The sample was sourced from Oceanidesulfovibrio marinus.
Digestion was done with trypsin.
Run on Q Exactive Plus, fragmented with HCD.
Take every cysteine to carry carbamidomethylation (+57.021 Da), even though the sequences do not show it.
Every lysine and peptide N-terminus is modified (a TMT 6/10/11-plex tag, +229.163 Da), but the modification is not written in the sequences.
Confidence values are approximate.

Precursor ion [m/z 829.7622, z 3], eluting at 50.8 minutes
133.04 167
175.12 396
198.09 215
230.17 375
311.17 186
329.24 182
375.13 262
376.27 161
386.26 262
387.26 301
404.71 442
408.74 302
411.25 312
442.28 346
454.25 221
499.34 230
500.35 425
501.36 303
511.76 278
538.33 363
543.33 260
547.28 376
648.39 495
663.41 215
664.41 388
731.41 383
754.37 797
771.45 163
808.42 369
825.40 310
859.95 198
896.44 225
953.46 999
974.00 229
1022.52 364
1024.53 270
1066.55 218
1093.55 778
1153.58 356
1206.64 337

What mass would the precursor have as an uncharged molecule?
That works out to 2486.265 Da: (m/z − 1.00728) × 3.

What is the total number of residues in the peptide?
It contains 21 residues.

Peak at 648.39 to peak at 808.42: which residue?
Here the gap is 160.03, a match for cysteine (C) with carbamidomethylation with its residue mass of 160.03.

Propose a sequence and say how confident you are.
GTLFCVDAIQSLGAAPMDVHR
Confidence in the match: near certain
Runners-up: n/a

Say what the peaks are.
y_1 at 175.12; y_3 at 411.25; y_6 at 754.37; y_7 at 825.40; y_8 at 896.44; y_9 at 953.46; y_10 at 1066.55; y_11 at 1153.58; b_4 at 648.39; b_5 at 808.42; b_7 at 1022.52; b_8 at 1093.55; b_9 at 1206.64; int. CVD at 375.13; imm(C(cam)) at 133.04; cleaved tag at 230.17